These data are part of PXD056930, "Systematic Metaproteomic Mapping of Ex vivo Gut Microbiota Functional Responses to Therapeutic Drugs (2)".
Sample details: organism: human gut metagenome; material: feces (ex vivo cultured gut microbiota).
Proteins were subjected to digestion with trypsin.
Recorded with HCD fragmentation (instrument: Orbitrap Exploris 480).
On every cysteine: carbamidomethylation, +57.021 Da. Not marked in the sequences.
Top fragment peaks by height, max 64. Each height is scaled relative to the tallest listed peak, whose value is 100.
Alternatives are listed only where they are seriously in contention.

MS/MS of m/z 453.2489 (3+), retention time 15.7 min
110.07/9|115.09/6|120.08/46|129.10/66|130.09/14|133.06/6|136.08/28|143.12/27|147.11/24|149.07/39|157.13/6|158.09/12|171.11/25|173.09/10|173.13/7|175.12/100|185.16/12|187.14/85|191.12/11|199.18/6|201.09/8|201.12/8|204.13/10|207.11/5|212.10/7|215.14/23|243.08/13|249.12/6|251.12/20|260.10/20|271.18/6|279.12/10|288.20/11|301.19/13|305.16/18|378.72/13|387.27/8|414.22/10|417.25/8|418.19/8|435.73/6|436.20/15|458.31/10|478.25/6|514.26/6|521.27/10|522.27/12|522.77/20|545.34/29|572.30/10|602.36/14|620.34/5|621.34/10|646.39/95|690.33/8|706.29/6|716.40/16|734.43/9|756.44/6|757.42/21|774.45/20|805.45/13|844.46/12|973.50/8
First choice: TLVAEQNGKIER
Conf.: 0.90
Modified residues: none
Molecular formula: C57H100N18O20
Backbone bonds with an ion: 8 of 11
Observed mass: 1356.725 Da
Explained peaks:
- y1-NH3, 158.09
- y1, 175.12
- a2, 187.14
- b2, 215.14
- y7-NH3 2+, 414.22
- y8-H2O 2+, 478.25
- y9-NH3 2+, 514.26
- y9 2+, 522.77
- y4, 545.34
- y10 2+, 572.30
- y5, 602.36
- y11-NH3 2+, 620.34
- y6, 716.40
- y7, 844.46
- y8, 973.50